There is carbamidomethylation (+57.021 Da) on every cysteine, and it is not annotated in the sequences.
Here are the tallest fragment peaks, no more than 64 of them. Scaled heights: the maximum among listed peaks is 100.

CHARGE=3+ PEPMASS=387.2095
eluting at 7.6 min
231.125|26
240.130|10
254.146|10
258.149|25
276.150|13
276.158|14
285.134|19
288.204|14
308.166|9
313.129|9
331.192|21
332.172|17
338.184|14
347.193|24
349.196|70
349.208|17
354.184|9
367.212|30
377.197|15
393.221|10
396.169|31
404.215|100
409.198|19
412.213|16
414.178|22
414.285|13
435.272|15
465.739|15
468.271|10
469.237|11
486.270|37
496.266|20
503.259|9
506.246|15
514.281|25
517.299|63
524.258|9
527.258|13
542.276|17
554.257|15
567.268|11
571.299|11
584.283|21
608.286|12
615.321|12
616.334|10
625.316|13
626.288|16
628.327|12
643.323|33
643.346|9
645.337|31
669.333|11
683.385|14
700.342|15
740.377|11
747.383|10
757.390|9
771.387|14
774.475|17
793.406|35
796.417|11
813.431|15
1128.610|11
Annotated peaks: 276.16 (y2); 347.19 (y3); 404.22 (y4); 517.30 (y5); 793.41 (y7); 465.74 (y8(2+)); 367.21 (b3); 514.28 (b4); 643.32 (b5); 813.43 (b7); 258.15 (y2-H2O); 628.33 (y6-H2O); 349.20 (b3-H2O); 496.27 (b4-H2O); 625.32 (b5-H2O); 626.29 (b5-NH3); 285.13 (internal HF); 396.17 (internal HFE-H2O); 414.18 (internal HFE); 542.28 (internal KHFE)
Top candidate: TKHFELGAEK
Match probability: 0.99
Modified residues: none
Molecular formula: C52H82N14O16
Monoisotopic mass: 1158.6033 Da
Share of listed intensity explained: 49%
Precursor neutral mass: 1158.607 Da

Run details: The sample under study is from Adineta vaga. The sample: material: whole animal soluble protein extract. enzyme=trypsin. MS instrument: timsTOF Pro.